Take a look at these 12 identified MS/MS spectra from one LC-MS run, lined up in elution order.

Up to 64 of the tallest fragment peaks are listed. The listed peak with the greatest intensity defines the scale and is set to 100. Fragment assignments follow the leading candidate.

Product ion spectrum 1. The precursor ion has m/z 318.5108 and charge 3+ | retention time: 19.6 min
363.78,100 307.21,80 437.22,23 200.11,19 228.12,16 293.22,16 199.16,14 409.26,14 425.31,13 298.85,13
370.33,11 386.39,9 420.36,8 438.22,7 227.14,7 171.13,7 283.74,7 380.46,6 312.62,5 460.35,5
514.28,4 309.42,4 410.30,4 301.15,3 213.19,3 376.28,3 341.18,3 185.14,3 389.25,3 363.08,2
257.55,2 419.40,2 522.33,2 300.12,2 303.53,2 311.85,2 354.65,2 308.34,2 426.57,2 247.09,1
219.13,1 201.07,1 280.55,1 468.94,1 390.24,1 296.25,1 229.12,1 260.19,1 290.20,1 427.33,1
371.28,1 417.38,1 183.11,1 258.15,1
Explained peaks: y_6++ (363.78), y_5++ (307.21), a_2 (200.11), b_2 (228.12), y_3-H2O (409.26), y_7++ (420.36), y_4 (514.28), b_3 (341.18)
ID: NLLVSDHR, 99%
Elemental formula: C40H68N14O13
Share of listed intensity explained: 55%
Bonds covered: 4 of 7
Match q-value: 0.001
Residues the ladder does not order: S5-R8

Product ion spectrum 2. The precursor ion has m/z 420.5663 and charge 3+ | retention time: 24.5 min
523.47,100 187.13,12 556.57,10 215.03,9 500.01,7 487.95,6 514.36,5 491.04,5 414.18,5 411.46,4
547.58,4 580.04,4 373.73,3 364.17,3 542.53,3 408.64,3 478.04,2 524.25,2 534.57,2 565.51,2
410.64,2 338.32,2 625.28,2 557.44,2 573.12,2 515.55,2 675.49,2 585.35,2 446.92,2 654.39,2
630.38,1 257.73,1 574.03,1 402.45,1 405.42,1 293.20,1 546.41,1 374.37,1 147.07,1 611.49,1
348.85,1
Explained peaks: y_10++ (523.47), a_2 (187.13), b_2 (215.03), y_9++ (487.95), y_10-H2O++ (514.36), y_11++ (580.04)
ID: TLAGEGIDVEKK, 85%
Elemental formula: C54H94N14O20
Share of listed intensity explained: 62%
Bonds covered: 3 of 11
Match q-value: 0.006
Residues the ladder does not order: G4-K12

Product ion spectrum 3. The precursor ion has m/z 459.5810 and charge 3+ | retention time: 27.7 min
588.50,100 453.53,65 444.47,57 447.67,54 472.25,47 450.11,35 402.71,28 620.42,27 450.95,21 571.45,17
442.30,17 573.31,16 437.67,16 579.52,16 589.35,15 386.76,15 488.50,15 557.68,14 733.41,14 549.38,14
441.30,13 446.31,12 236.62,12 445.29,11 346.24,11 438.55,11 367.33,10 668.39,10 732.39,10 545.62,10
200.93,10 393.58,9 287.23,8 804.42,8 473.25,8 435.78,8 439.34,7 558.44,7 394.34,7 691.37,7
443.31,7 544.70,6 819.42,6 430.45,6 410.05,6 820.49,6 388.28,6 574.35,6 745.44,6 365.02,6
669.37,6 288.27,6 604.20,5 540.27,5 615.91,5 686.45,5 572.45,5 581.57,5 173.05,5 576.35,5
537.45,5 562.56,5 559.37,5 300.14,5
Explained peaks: b_8++ (453.53), b_8-H2O++ (444.47), y_4 (472.25), b_7++ (402.71), y_5 (573.31), b_4 (441.30), y_4++ (236.62), b_6++ (346.24), y_5++ or y_2-NH3 (287.23), b_7 (804.42), y_4 13C (473.25), b_6 (691.37), y_5 13C (574.35), b_5 (604.20), y_6 (686.45), b_10++ (537.45)
ID: GRLNYSLTPAER, 98%
Elemental formula: C59H97N19O19
Share of listed intensity explained: 33%
Bonds covered: 6 of 11
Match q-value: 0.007
Residues the ladder does not order: G1-N4, P9-A10, E11-R12

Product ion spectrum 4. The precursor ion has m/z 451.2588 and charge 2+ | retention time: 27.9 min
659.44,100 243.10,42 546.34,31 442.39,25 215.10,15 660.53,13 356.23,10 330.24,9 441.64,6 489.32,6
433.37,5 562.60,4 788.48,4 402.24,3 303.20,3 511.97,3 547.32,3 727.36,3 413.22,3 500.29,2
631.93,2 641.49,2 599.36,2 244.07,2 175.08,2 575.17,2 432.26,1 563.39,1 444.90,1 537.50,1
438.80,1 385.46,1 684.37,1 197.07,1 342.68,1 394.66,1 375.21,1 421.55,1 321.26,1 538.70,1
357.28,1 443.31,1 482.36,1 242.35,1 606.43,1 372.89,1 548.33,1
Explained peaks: y_6 (659.44), b_2 (243.10), y_5 (546.34), parent-H2O++ (442.39), a_2 (215.10), y_6 13C (660.53), b_3 (356.23), y_6++ (330.24), y_4 (489.32), y_7 (788.48), y_3 (402.24), y_2 (303.20), y_5 13C (547.32), b_7 (727.36), b_4 (413.22), b_5 (500.29), y_6-H2O (641.49), b_3 13C (357.28)
ID: LELGSVQR, 99%
Elemental formula: C38H68N12O13
Share of listed intensity explained: 84%
Bonds covered: 7 of 7
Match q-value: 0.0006
Residues the ladder does not order: none

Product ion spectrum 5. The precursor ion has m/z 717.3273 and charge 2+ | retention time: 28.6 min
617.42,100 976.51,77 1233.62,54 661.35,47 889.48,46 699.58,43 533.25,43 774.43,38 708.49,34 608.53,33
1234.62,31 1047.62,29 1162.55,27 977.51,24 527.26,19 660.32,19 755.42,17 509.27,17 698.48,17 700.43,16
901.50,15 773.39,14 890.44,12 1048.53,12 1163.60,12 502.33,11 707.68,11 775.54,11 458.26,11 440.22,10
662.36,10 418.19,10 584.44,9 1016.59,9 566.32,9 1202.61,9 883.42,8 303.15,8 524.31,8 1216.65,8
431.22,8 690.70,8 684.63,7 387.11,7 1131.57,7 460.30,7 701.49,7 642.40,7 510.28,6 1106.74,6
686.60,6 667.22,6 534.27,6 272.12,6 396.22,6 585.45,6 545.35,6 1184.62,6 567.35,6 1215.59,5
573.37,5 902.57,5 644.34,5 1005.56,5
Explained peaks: y_12++ (617.42), y_9 (976.51), y_12 (1233.62), y_6 (661.35), y_8 (889.48), y_5 (533.25), y_7 (774.43), parent-H2O++ (708.49), y_12 13C (1234.62), y_10 (1047.62), y_11 (1162.55), y_9 13C (977.51), b_6-H2O (527.26), b_7 (660.32), b_8-H2O (755.42), b_9 (901.50), b_8 (773.39), y_8 13C (890.44), y_10 13C (1048.53), y_11 13C (1163.60), y_7 13C (775.54), b_5 (458.26), b_5-H2O (440.22), y_6 13C (662.36), y_4 (418.19), b_10 (1016.59), b_12 (1202.61), b_9-H2O (883.42), y_3 (303.15), y_10++ (524.31), y_12-NH3 (1216.65), b_4 (387.11), b_11 (1131.57), b_7-H2O (642.40), y_5 13C (534.27), b_3 (272.12), b_6 (545.35), b_12-H2O (1184.62), y_12-H2O (1215.59), b_9 13C (902.57), y_6-NH3 (644.34)
ID: TVADASDLQDDAGR, 99%
Elemental formula: C56H92N18O26
Share of listed intensity explained: 77%
Bonds covered: 11 of 13
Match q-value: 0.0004
Residues the ladder does not order: T1-V2, G13-R14

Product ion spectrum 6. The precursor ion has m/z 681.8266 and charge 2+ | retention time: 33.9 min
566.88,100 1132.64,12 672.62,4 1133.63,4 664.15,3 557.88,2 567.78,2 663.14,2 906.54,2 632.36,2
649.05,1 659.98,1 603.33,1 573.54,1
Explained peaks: y_10++ (566.88), y_10 (1132.64), y_10 13C (1133.63)
ID: VMPESTDVDLEK, 90%
Elemental formula: C57H95N13O23S
Share of listed intensity explained: 85%
Bonds covered: 1 of 11
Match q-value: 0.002
Residues the ladder does not order: V1-M2, P3-K12

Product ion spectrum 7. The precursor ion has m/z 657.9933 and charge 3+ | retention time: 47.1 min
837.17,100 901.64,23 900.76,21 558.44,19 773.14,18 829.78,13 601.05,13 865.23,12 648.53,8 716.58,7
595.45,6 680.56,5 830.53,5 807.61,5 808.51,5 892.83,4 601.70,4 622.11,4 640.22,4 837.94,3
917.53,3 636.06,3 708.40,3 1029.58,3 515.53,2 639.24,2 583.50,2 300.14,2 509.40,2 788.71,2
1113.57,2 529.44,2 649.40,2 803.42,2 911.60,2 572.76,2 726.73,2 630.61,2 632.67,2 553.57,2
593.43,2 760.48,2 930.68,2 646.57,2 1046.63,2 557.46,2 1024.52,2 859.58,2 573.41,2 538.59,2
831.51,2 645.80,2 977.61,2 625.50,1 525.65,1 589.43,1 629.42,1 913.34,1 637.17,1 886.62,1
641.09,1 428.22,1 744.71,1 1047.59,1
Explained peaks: y_15++ (837.17), y_16++ (901.64), y_15+++ (558.44), y_12++ (680.56), y_6 (708.40), b_11++ (583.50), b_3 (300.14), y_9++ (509.40), y_14++ (788.71)
ID: GIEPSEGREPLVDVMSEK, 99%
Elemental formula: C83H138N22O31S
Share of listed intensity explained: 44%
Bonds covered: 7 of 17
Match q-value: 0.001
Residues the ladder does not order: G1-I2, S5-E6, G7-E9, P10-L11, D13-K18

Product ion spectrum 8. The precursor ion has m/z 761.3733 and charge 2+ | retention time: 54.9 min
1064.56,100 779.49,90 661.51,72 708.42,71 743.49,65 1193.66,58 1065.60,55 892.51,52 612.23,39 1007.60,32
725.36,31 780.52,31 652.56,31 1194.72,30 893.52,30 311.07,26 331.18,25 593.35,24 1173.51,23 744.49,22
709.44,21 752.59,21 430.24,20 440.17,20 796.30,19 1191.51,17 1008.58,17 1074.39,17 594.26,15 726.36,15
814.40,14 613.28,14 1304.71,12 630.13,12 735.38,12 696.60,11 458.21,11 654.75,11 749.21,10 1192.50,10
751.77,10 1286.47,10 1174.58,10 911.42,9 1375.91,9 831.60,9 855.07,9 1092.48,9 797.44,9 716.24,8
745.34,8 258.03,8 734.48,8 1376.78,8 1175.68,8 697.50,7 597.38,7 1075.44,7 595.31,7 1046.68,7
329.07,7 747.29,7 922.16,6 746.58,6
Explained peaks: y_10 (1064.56), y_7 (779.49), y_12++ (661.51), y_6 (708.42), b_7 (743.49), y_11 (1193.66), y_10 13C (1065.60), y_8 (892.51), b_6-H2O (612.23), y_9 (1007.60), b_7-H2O (725.36), y_7 13C (780.52), y_11 13C (1194.72), y_8 13C (893.52), b_3-H2O (311.07), y_3 (331.18), y_5 (593.35), b_11-H2O (1173.51), b_7 13C (744.49), y_6 13C (709.44), parent-H2O++ (752.59), y_4 or a_4 (430.24), b_4-H2O (440.17), b_8-H2O (796.30), b_11 (1191.51), y_9 13C (1008.58), b_10-H2O (1074.39), b_7-H2O 13C (726.36), b_8 (814.40), b_12 (1304.71), b_6 (630.13), b_4 (458.21), b_11 13C (1192.50), b_11-H2O 13C (1174.58), b_9-H2O (911.42), b_10 (1092.48), b_8-H2O 13C (797.44), y_11++ (597.38), y_10-H2O (1046.68), b_3 (329.07)
ID: EAQEGDLADYVLAK, 99%
Elemental formula: C66H104N16O25
Share of listed intensity explained: 83%
Bonds covered: 11 of 13
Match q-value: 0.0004
Residues the ladder does not order: E1-A2, A13-K14

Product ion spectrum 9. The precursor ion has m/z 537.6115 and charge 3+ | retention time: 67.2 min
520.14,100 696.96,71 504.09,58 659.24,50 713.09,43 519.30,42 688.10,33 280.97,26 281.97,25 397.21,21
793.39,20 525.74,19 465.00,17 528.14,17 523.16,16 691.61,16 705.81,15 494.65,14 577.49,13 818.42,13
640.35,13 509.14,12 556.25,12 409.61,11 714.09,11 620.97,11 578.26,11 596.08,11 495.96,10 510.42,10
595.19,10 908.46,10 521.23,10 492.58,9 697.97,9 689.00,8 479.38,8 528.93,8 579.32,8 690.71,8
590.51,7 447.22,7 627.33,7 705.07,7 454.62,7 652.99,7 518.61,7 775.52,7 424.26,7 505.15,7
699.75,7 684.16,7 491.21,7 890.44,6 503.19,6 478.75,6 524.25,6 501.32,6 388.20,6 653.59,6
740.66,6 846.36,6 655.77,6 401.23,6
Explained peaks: y_11-H2O++ (696.96), y_8-H2O++ (519.30), y_6++ (397.21), y_6 (793.39), y_11++ (705.81), b_7 (818.42), b_9++ (509.14), b_5 (556.25), b_7++ (409.61), y_4 (595.19), y_7 (908.46), y_7++ (454.62)
ID: SIINQFDPTYVWK, 90%
Elemental formula: C77H111N17O21
Share of listed intensity explained: 25%
Bonds covered: 5 of 12
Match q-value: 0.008
Residues the ladder does not order: S1-I2, I3-Q5, P8-T9, Y10-K13

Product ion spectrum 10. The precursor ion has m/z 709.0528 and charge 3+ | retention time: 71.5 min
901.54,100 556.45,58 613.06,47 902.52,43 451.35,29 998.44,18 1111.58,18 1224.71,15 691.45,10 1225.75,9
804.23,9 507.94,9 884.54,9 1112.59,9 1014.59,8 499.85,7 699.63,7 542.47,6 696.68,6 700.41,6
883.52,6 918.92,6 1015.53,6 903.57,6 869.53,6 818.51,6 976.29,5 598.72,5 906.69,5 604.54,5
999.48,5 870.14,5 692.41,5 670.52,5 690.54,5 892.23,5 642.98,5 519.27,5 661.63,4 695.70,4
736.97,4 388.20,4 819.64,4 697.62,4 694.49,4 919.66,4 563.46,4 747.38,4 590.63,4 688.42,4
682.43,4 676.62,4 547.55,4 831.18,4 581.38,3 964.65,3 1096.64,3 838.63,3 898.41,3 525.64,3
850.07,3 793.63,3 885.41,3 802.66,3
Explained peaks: y_7 (901.54), b_10++ (556.45), b_11++ (613.06), y_7 13C (902.52), y_7++ (451.35), b_9 (998.44), b_10 (1111.58), b_11 (1224.71), b_11 13C (1225.75), b_14++ (804.23), y_8++ (507.94), b_8 (884.54), b_10 13C (1112.59), y_8 (1014.59), b_9++ (499.85), y_7-H2O (883.52), y_8 13C (1015.53), b_15++ (869.53), b_9 13C (999.48), y_4 (519.27), y_3 (388.20), b_8 13C (885.41)
ID: KVVEEDAINILPVWMVNR, 99%
Elemental formula: C96H157N25O27S
Share of listed intensity explained: 69%
Bonds covered: 6 of 17
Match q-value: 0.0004
Residues the ladder does not order: K1-I8, P12-W14, V16-R18

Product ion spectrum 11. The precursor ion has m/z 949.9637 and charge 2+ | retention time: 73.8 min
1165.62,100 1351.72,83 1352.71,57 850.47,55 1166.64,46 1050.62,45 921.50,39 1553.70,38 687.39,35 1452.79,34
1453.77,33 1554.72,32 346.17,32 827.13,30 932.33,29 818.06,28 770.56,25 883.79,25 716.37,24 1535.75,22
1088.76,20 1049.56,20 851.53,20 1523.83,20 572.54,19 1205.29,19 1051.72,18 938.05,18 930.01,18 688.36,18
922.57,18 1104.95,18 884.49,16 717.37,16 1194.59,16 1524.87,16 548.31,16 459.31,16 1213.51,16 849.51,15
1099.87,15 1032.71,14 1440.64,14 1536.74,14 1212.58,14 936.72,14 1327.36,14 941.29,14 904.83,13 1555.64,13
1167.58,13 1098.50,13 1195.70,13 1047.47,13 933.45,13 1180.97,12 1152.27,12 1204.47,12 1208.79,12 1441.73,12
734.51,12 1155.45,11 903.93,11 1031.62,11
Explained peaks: y_10 (1165.62), y_11 (1351.72), y_11 13C (1352.71), y_7 (850.47), y_10 13C (1166.64), y_9 (1050.62), y_8 (921.50), b_13 (1553.70), y_6 (687.39), y_12 (1452.79), y_12 13C (1453.77), b_13 13C (1554.72), y_3 (346.17), y_14++ (827.13), b_6-H2O (716.37), b_13-H2O (1535.75), b_9 (1049.56), y_7 13C (851.53), y_13 (1523.83), y_5 (572.54), y_9 13C (1051.72), y_6 13C (688.36), y_8 13C (922.57), b_10-H2O (1194.59), y_13 13C (1524.87), b_5 (548.31), y_4 (459.31), b_7 (849.51), b_12 (1440.64), b_13-H2O 13C (1536.74), b_10 (1212.58), parent-H2O++ (941.29), b_10-H2O 13C (1195.70), b_12 13C (1441.73), b_6 (734.51)
ID: FVEATWDEAYDLIAQK, 99%
Elemental formula: C88H127N19O28
Share of listed intensity explained: 68%
Bonds covered: 12 of 15
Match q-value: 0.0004
Residues the ladder does not order: F1-V2, A14-K16

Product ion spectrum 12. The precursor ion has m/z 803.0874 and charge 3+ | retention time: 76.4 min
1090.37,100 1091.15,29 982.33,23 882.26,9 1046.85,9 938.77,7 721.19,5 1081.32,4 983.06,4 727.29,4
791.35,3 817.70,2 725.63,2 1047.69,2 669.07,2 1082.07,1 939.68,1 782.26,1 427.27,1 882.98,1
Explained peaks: y_19++ (1090.37), y_17++ (982.33), y_15++ (882.26), y_18++ (1046.85), y_16++ (938.77), y_19+++ (727.29), y_14++ (817.70), y_12++ (725.63)
ID: DISESLEALIEALKDEEYLVK, 99%
Elemental formula: C107H175N23O39
Share of listed intensity explained: 74%
Bonds covered: 7 of 20
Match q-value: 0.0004
Residues the ladder does not order: D1-I2, A8-L9, I10-K21

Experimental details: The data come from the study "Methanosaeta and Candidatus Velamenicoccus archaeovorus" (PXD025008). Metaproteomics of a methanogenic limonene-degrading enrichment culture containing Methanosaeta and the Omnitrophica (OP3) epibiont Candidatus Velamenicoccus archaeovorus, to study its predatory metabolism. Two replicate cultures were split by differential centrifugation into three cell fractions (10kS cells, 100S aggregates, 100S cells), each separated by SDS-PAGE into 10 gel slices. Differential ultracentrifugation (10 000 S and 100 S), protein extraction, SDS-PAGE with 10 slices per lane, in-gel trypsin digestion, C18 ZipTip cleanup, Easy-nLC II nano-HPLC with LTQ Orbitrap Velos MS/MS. Recorded for this sample: run type: fraction series; organism: Methanosaeta and Candidatus Velamenicoccus archaeovorus (enrichment culture); material: cells; medium: methanogenic medium with limonene as carbon source; fraction: gel slice 10. The protease here was trypsin. Note that the data were acquired on LTQ Orbitrap Velos with CID fragmentation. Low-resolution MS/MS; allow 0.5 m/z on fragment masses.